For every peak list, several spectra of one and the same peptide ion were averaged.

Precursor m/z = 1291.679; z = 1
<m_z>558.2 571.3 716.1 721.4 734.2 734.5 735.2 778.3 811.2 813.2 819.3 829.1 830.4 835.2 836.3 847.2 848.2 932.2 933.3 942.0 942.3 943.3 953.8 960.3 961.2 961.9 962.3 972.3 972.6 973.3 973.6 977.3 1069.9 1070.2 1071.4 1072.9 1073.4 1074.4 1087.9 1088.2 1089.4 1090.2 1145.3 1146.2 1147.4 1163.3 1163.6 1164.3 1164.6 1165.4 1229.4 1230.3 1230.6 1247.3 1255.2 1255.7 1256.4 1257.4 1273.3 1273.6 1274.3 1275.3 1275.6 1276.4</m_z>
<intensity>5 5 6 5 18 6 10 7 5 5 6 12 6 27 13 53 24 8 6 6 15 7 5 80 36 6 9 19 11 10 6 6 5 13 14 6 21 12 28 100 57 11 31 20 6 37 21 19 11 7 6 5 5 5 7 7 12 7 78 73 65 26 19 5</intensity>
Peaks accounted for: 835.2 [y8], 972.3 [y9 +H], 1073.4 [y10 +T], 734.2 [b7], 847.2 [b8 +L], 960.3 [b9 +L], 1088.2 [b10 +Q], 1145.3 [b11 +G], 829.1 [b8-H2O], 942.3 [b9-H2O], 1070.2 [b10-H2O], 1273.3 [prec-H2O], 836.3 [y8 isotope], 848.2 [b8 isotope], 943.3 [b9-H2O isotope], 961.2 [b9 isotope], 1074.4 [y10 isotope], 1146.2 [b11 isotope]
Candidates, best first:
- FATHGGYLLQGK 0.99
Formula: C60H90N16O16
Calculated mass: 1290.6721 Da
Species: Escherichia coli

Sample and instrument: The biological material was derived from Escherichia coli. The technique used to fragment the peptides was CID. MS2 resolution: low (0.5 m/z tolerance).